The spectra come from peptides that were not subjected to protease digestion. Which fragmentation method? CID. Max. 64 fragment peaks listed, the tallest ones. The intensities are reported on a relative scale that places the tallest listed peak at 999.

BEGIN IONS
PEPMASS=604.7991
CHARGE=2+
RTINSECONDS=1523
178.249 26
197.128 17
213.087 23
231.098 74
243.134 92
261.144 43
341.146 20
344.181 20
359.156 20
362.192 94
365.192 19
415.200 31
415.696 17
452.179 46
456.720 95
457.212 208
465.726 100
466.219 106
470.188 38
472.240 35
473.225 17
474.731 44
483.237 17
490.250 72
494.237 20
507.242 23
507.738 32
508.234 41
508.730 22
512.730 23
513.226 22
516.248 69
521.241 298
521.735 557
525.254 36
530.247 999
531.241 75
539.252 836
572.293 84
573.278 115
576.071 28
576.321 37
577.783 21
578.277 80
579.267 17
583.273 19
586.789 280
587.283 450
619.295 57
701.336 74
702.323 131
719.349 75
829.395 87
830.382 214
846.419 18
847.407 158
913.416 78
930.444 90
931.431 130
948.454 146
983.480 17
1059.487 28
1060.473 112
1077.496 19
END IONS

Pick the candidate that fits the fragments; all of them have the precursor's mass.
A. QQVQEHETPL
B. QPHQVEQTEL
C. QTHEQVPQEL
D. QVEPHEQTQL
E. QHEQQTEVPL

B, which is QPHQVEQTEL. b and y ions with a match: 2 for A, 12 for B, 6 for C, 2 for D and 2 for E.

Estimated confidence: confident
Explained peaks:
213.087 → internal TE-H2O
231.098 → internal TE
243.134 → y2-H2O
261.144 → y2
341.146 → internal EQT-H2O
344.181 → y3-H2O
359.156 → internal EQT
362.192 → y3
365.192 → internal HQV
415.200 → b7-H2O^2
415.696 → b7-NH3^2
465.726 → b8-H2O^2
466.219 → b8-NH3^2
472.240 → y4-H2O
473.225 → b4-H2O
474.731 → b8^2
483.237 → y8-H2O^2
490.250 → y4
494.237 → internal HQVE
530.247 → b9-H2O^2
539.252 → b9^2
572.293 → b5-H2O
573.278 → b5-NH3
619.295 → y5
701.336 → b6-H2O
702.323 → b6-NH3
719.349 → b6
829.395 → b7-H2O
830.382 → b7-NH3
846.419 → y7
847.407 → b7
930.444 → b8-H2O
931.431 → b8-NH3
948.454 → b8
983.480 → y8
1059.487 → b9-H2O
1060.473 → b9-NH3
1077.496 → b9